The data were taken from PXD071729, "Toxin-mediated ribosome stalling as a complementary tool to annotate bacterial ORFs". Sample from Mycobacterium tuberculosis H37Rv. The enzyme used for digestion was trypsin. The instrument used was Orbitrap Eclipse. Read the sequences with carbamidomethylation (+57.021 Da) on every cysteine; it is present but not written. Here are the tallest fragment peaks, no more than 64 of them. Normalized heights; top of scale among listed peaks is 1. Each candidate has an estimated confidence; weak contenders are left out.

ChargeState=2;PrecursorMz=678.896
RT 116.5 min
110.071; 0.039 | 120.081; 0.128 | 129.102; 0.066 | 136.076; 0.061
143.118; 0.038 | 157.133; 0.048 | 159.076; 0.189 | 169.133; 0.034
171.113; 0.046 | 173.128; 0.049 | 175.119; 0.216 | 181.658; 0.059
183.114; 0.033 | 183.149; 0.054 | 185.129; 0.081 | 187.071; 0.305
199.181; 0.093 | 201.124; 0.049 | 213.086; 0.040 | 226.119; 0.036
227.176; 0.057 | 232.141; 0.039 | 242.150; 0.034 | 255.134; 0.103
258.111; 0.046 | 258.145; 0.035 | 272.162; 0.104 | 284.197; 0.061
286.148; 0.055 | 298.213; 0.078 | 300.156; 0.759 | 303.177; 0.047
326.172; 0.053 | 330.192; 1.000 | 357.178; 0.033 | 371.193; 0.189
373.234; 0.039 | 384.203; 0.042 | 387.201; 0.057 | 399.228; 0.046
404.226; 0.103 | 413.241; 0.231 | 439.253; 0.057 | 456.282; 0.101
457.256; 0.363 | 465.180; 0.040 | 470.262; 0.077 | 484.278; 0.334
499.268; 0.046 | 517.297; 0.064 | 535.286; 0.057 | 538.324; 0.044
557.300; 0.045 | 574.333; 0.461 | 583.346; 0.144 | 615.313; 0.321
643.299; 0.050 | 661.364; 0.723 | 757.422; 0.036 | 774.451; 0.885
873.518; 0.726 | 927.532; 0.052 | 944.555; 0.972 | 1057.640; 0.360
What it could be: {"DALLAVLSGLTQR": 0.99}
Modifications: none
Calculated mass: 1355.7773 Da
Intensity explained: 69%
Backbone bonds with an ion: 10 of 12
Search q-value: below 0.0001
From protein: Uncharacterized ABC transporter ATP-binding protein Rv2326c (Rv2326c, P9WQI7)
Position in protein: 410-422
Taxon: Mycobacterium tuberculosis
Observed mass: 1355.777 Da
Residues the ladder does not order: D1-A2, G9-L10
Peaks accounted for:
m/z 143.118: int. AV-CO
m/z 157.133: int. AL-CO
m/z 159.076: a2
m/z 171.113: int. AV
m/z 173.128: int. LS-CO
m/z 175.119: y1
m/z 183.114: int. LS-H2O
m/z 185.129: int. AL
m/z 187.071: b2
m/z 199.181: int. LL-CO
m/z 201.124: int. LS
m/z 227.176: int. LL
m/z 258.145: int. LSG
m/z 272.162: a3
m/z 284.197: int. LAV
m/z 298.213: int. ALL
m/z 300.156: b3
m/z 303.177: y2
m/z 387.201: y3-NH3
m/z 404.226: y3
m/z 413.241: b4
m/z 456.282: a5
m/z 484.278: b5
m/z 574.333: y5
m/z 583.346: b6
m/z 661.364: y6
m/z 757.422: y7-NH3
m/z 774.451: y7
m/z 873.518: y8
m/z 927.532: y9-NH3
m/z 944.555: y9
m/z 1057.640: y10